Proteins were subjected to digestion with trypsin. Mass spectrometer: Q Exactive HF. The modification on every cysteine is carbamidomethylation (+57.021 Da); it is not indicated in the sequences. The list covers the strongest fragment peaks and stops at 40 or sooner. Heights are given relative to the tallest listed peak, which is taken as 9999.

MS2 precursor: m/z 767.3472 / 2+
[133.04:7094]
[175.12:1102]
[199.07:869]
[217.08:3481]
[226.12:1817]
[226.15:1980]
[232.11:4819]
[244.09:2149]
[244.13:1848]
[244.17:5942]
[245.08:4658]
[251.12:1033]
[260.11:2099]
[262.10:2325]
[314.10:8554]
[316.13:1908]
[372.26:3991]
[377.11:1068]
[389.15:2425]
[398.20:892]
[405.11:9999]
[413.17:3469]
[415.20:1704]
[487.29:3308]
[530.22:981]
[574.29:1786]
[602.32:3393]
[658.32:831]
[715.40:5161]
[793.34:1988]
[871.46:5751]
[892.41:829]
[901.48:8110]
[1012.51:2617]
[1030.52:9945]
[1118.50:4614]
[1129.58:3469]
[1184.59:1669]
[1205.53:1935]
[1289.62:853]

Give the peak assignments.
244.17 [y2], 372.26 [y3], 487.29 [y4], 602.32 [y5], 715.40 [y6], 901.48 [y7], 1030.52 [y8], 1129.58 [y9], 1289.62 [y10], 245.08 [b2], 405.11 [b3], 226.15 [y2-H2O], 1012.51 [y8-H2O], 217.08 [a2], 377.11 [a3], 232.11 [CV-CO internal], 244.13 [DK internal], 260.11 [CV internal], 316.13 [EW internal], 389.15 [ECV internal], 415.20 [VEW internal], 530.22 [WLDD internal], 133.04 [imm(C(cam))]

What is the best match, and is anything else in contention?
DECVEWLDDKPK (near certain)